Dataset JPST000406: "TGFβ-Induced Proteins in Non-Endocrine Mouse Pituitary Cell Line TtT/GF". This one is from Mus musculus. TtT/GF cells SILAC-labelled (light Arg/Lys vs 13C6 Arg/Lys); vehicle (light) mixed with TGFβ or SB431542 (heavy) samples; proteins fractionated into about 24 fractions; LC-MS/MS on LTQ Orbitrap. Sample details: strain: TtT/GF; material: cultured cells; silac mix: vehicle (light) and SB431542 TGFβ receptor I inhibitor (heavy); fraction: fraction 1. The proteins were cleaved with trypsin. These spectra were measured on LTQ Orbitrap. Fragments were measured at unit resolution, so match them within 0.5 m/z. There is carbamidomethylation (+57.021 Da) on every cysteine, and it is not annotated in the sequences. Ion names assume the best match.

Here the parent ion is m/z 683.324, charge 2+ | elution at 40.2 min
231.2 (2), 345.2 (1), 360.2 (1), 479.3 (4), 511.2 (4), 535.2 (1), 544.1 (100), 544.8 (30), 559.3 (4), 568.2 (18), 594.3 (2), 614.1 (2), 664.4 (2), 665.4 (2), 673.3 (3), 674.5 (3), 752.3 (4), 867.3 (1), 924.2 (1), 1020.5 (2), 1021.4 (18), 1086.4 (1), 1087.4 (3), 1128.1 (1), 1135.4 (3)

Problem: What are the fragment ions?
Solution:
b2	231.2
y4	479.3
y10++	511.2
y11-H2O++	559.3
y11++	568.2
y5	594.3
b6	614.1
y6-NH3	664.4
y7	752.3
y10	1021.4
y11	1135.4

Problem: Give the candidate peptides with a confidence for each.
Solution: TENPGDASDLQGR[Label:13C(6)]
Assignment confidence: 99%

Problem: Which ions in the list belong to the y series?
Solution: y4, y5, y7, y10 and y11.

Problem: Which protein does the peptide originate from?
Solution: Periplakin (Ppl, Q9R269), residues 491 to 503.